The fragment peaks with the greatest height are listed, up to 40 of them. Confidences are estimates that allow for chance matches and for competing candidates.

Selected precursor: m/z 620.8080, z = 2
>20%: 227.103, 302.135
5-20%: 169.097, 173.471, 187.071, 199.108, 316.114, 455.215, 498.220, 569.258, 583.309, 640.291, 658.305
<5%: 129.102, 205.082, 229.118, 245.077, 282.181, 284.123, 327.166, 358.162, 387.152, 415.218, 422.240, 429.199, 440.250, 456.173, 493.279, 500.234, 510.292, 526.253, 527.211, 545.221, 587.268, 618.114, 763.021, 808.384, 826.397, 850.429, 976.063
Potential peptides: {"LDEAASAPAIPEG": 0.99}
Modifications: none | Theoretical neutral mass: 1239.5983 Da | Cleavages seen: 9 of 12 | Order not fixed by the main ion series: L1-D2, P8-A9, E12-G13
Identified fragments: 205.08 y2+, 302.14 y3+, 415.22 y4+, 583.31 y6+, 229.12 b2+, 358.16 b3+, 429.20 b4+, 500.23 b5+, 587.27 b6+, 658.31 b7+, 826.40 b9+, 187.07 y2-H2O+, 284.12 y3-H2O+, 569.26 b6-H2O+, 640.29 b7-H2O+, 808.38 b9-H2O+, 169.10 AP internal, 199.11 PE-CO internal, 227.10 PE internal, 245.08 DE internal, 282.18 PAI internal, 316.11 DEA internal, 327.17 ASAP internal, 387.15 DEAA internal

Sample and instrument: Taxon: Homo sapiens. Experimental condition: material: B lymphoblastoid cells (EBV-transformed), HLA-DQ8 immunopurified peptides; extract: anti-HLA-DQ immunoaffinity, acid elution. The analysis was done without digesting the sample with a protease. Data acquired on Orbitrap Fusion.